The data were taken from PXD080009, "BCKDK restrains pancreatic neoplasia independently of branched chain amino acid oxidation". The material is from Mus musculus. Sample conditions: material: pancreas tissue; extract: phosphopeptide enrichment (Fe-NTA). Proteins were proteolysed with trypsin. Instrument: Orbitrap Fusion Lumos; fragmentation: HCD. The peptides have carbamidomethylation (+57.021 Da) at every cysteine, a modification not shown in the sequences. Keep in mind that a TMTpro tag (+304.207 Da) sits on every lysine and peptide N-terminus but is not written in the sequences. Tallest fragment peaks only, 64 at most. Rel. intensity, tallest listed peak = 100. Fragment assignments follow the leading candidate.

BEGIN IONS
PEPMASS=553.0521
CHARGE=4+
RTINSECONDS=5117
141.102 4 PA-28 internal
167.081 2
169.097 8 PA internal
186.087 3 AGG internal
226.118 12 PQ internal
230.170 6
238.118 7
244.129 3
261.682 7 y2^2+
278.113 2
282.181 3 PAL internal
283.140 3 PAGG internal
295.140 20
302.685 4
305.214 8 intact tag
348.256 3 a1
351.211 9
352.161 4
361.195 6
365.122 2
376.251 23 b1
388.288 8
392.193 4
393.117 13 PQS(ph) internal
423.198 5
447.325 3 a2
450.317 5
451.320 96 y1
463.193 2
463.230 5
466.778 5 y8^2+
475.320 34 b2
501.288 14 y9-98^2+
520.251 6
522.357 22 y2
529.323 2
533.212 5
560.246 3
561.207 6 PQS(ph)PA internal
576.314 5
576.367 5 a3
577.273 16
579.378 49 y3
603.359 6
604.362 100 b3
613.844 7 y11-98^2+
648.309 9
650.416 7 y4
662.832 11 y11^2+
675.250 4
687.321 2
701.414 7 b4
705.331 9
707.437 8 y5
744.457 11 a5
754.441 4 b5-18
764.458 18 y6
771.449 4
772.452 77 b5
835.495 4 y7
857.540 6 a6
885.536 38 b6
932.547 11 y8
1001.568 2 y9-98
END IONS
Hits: {"AVEPALPQS(ph)PAGGAGAK": "99%"}
Error: -0.4 ppm
Bonds covered: 14 of 16
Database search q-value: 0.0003
From protein: Ribosome biogenesis protein SLX9 homolog (Slx9, P58468)
Residues: 30-46
Taxon: Mus musculus
Measured neutral mass: 2208.179 Da
Order taken from the database: P7-S9